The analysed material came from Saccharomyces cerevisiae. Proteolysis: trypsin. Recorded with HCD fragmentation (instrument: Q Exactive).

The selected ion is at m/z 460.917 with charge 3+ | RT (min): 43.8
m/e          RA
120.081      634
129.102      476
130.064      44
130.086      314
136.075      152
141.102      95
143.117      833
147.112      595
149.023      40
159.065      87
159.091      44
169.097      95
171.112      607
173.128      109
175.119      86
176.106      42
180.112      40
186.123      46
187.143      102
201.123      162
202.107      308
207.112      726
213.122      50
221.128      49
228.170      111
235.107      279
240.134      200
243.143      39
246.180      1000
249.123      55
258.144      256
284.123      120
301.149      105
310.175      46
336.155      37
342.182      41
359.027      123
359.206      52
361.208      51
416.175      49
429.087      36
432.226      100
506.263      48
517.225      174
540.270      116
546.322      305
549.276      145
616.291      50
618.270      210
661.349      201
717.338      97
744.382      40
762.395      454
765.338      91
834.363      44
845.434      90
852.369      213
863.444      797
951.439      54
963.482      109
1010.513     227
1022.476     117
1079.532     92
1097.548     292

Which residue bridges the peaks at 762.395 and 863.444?
For a gap of 101.049, the match is threonine (T), with residue mass 101.048.

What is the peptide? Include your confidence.
IGLSFTTDK(cam)DVK - very likely, 90%

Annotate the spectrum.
[(246.180, "y2"), (143.117, "a2"), (863.444, "y7"), (207.112, "internal SF-CO"), (120.081, "imm. F"), (171.112, "b2"), (147.112, "y1"), (129.102, "y1-H2O"), (762.395, "y6"), (130.086, "y1-NH3"), (546.322, "y4"), (1097.548, "y9"), (235.107, "internal SF"), (258.144, "internal GLS"), (1010.513, "y8"), (661.349, "y5"), (240.134, "internal GLS-H2O"), (517.225, "internal TDK(cam)D"), (201.123, "internal LS"), (549.276, "y9^2"), (540.270, "y9-H2O^2"), (228.170, "y2-H2O"), (173.128, "internal LS-CO"), (301.149, "internal DK(cam)"), (432.226, "y7^2"), (1079.532, "y9-H2O"), (845.434, "y7-H2O"), (249.123, "internal FT"), (361.208, "y3"), (221.128, "internal FT-CO"), (416.175, "internal DK(cam)D"), (744.382, "y6-H2O"), (336.155, "internal SFT")]

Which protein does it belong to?
Dolichyl-diphosphooligosaccharide--protein glycosyltransferase subunit WBP1 (WBP1, P33767), residues 362 to 373.

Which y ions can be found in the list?
y1, y2, y3, y4, y5, y6, y7, y8 and y9.